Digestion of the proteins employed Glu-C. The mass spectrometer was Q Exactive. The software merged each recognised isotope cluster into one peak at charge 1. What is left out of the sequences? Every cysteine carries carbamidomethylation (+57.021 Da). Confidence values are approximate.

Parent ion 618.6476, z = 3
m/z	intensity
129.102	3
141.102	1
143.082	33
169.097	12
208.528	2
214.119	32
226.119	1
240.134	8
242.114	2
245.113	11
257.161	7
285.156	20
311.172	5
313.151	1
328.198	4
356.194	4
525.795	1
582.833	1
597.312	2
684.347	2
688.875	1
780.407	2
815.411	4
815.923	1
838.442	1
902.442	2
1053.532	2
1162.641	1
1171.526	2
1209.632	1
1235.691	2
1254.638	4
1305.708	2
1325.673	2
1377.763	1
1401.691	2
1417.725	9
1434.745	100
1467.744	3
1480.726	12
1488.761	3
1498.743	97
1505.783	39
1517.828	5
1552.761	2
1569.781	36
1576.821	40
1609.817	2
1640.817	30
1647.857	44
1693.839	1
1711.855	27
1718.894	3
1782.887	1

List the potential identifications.
  AAAAAPQRSQSPLRGM[Oxidation]PE, probability 0.99

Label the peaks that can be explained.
{"141.102": "internal AP-CO", "143.082": "b2", "169.097": "internal AP", "214.119": "b3", "226.119": "internal PQ", "240.134": "internal AAP", "245.113": "y2", "257.161": "a4", "285.156": "b4", "311.172": "internal AAAP", "313.151": "internal QSP", "328.198": "a5", "356.194": "b5", "597.312": "p-CH4SO³⁺", "684.347": "internal PQRSQS", "815.411": "y7", "838.442": "y8-CH4SO", "902.442": "y8", "1053.532": "y10-CH4SO", "1209.632": "y11-CH4SO", "1401.691": "y12", "1434.745": "y13-CH4SO", "1480.726": "y13-H2O", "1498.743": "y13", "1505.783": "y14-CH4SO", "1552.761": "y14-NH3", "1569.781": "y14", "1576.821": "y15-CH4SO", "1609.817": "b16", "1640.817": "y15", "1647.857": "y16-CH4SO", "1693.839": "y16-H2O", "1711.855": "y16", "1718.894": "y17-CH4SO", "1782.887": "y17"}